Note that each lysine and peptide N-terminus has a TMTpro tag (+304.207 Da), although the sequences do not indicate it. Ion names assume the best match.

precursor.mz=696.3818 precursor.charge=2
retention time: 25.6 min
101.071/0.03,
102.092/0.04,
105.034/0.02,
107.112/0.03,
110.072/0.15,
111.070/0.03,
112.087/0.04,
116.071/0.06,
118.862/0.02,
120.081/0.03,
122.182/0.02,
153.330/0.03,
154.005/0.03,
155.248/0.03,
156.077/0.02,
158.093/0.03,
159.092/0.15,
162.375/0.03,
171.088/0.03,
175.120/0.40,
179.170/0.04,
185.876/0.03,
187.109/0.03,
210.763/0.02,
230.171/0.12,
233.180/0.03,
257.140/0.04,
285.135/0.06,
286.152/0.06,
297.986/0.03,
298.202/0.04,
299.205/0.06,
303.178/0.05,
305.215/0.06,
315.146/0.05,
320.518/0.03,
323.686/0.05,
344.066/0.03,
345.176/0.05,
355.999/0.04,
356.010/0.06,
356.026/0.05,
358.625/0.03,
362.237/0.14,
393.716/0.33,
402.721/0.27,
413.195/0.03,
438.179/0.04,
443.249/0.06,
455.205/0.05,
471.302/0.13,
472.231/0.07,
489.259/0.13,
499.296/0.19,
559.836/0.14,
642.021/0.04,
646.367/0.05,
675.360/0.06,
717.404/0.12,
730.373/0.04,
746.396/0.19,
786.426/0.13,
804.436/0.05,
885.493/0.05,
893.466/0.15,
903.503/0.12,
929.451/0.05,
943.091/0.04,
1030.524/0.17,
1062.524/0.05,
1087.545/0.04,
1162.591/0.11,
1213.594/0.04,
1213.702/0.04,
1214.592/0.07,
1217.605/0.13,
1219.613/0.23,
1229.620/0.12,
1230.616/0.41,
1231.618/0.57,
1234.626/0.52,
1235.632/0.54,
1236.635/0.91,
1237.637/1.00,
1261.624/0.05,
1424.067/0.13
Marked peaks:
mz,ion
101.071,Imm-Q
110.072,Imm-H
112.087,Imm-R-NH3
120.081,Imm-F
158.093,y1-NH3
159.092,Imm-W
175.120,y1
286.152,y2-NH3
303.178,y2
305.215,whole tag
362.237,b1
393.716,b5-H2O++
402.721,b5++
443.249,b6-H2O++
471.302,a2
472.231,y3-NH3
489.259,y3
499.296,b2
646.367,b3
675.360,y5
717.404,b4
746.396,y6
786.426,b5-H2O
804.436,b5
885.493,b6-H2O
893.466,y7
903.503,b6
1030.524,y8
Interpretation: GHFASVWQR
Probability: 99%
Modifications: only the fixed ones | Calculated monoisotopic mass: 1390.7431 Da | Precursor mass error: +4.3 ppm | Share of listed intensity explained: 34% | Bonds covered: 8 of 8 | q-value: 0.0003 | Protein: Aspartyl/asparaginyl beta-hydroxylase (Asph, Q8BSY0) | Protein positions: 537-545 | Organism: Mus musculus | Measured neutral mass: 1390.749 Da | Residues the ladder does not order: none

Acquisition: Taxon: Mus musculus. Sample conditions: run type: fraction series; material: white adipose tissue; fraction: basic pH reverse phase fraction 40. enzyme=trypsin. For these measurements the instrument was Q Exactive HF and fragmentation was done by HCD.